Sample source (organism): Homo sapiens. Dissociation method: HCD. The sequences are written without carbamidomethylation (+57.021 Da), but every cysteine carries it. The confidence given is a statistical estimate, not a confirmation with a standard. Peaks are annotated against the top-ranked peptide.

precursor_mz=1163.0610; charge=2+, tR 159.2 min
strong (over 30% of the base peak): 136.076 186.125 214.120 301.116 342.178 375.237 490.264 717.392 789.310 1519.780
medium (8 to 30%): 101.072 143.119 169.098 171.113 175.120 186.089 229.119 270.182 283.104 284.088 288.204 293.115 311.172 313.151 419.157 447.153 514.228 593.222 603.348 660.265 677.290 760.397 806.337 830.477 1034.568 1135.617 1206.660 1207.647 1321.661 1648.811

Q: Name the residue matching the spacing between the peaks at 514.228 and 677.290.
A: gap=163.062; residue=tyrosine (Y); residue mass=163.063

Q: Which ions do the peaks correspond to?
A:
101.072,imm Q
136.076,imm Y
175.120,y1
186.089,int QG
186.125,a2
214.120,b2
229.119,int IN[+0.9840]
288.204,y2
293.115,int YE
301.116,int QGD
342.178,b3
375.237,y3
490.264,y4
514.228,b5
603.348,y5
660.265,b6-NH3
677.290,b6
717.392,y6
760.397,y14 2+
789.310,b7-NH3
806.337,b7
830.477,y7
1034.568,y9
1135.617,y10
1206.660,y11
1519.780,y14
1648.811,y15

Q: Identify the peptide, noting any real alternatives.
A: NVQGDYEPTDATGFININ[+0.9840]SLR, probability 99%